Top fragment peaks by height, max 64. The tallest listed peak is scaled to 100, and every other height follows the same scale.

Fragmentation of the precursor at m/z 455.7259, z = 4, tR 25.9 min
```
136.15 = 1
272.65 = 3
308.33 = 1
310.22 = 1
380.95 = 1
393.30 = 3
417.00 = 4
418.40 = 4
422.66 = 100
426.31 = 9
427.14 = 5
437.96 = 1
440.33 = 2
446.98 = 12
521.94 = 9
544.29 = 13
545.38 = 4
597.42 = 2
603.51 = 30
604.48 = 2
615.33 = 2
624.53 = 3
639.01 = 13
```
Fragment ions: 544.29 is y(4) | 272.65 is y(4)++ | 615.33 is y(5) | 422.66 is y(10)+++ | 521.94 is b(9)++ | 603.51 is b(10)++ | 639.01 is b(11)++ | 426.31 is b(11)+++ | 597.42 is y(5)-H2O | 624.53 is y(10)-H2O++ | 545.38 is y(4) iso1
ID: DPKDVTKEEYASFYK
P(correct): 0.90
Monoisotopic mass: 1818.8676 Da
Precursor mass error: +3.8 ppm
Bond coverage: 4 of 14
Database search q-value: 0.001
From protein: Heat shock protein 83 (HSP83, P12861)
Position in protein: 275-289

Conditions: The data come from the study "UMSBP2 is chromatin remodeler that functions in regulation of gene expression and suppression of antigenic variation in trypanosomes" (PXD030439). Taxon: Trypanosoma brucei. Sample conditions: material: cell lysate; treatment: affinity pull-down with TbUMSBP2 bait; extract: high-salt eluate, SDS-PAGE gel band, tryptic digest. The protease here was trypsin. The mass spectrometer used was LTQ Orbitrap, with CID as the fragmentation method. Fragment tolerance: 0.5 m/z.